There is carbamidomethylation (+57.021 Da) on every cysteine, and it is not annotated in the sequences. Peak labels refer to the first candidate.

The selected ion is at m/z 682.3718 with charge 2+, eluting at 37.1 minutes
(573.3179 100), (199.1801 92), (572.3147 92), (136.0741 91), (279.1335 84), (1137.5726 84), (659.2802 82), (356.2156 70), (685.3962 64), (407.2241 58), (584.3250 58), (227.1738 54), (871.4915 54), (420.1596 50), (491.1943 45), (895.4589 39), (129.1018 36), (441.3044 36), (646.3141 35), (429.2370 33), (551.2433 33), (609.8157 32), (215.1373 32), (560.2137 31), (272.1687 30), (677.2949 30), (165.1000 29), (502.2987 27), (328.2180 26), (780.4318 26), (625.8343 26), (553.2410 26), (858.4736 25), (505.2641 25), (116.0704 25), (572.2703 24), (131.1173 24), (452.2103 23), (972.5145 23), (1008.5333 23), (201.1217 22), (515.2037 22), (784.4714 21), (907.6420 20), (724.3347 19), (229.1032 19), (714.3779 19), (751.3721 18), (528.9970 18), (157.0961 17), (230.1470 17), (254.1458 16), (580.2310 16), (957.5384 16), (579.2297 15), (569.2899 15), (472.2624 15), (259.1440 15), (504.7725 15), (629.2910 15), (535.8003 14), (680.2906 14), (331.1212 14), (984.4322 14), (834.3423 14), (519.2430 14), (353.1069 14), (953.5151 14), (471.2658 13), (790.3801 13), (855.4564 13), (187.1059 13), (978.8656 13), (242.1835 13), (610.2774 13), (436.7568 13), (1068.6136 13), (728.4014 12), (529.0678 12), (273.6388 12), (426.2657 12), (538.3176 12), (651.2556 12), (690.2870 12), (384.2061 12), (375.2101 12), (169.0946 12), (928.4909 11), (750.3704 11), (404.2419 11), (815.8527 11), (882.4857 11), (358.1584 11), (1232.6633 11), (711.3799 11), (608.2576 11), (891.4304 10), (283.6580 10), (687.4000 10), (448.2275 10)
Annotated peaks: imm(Y) at 136.0741 | a2 at 199.1801 | b2 at 227.1738 | y2 at 279.1335 | a3 at 328.2180 | b3 at 356.2156 | internal EID at 358.1584 | y3 at 407.2241 | y7++ at 448.2275 | y4-H2O at 502.2987 | y8++ at 504.7725 | y9++ at 569.2899 | b5 at 584.3250 | y10++ at 625.8343 | y6 at 780.4318 | y7 at 895.4589 | y8 at 1008.5333 | y9 at 1137.5726 | y10-H2O at 1232.6633
What it could be:
#1 LLEIDPYLKPY, 90%
Elemental formula: C67H102N12O18
Theoretical neutral mass: 1362.7435 Da
Error: -10.6 ppm
Backbone bonds with an ion: 7 of 10
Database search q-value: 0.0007
Observed mass: 1362.729 Da

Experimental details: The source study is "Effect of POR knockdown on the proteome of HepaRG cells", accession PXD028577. The origin of the sample is Homo sapiens. Sample conditions: strain: HepaRG; material: differentiated HepaRG cells; genotype: vector control. Peptides were generated by digestion with trypsin. Data were collected on 6550 iFunnel Q-TOF LC/MS.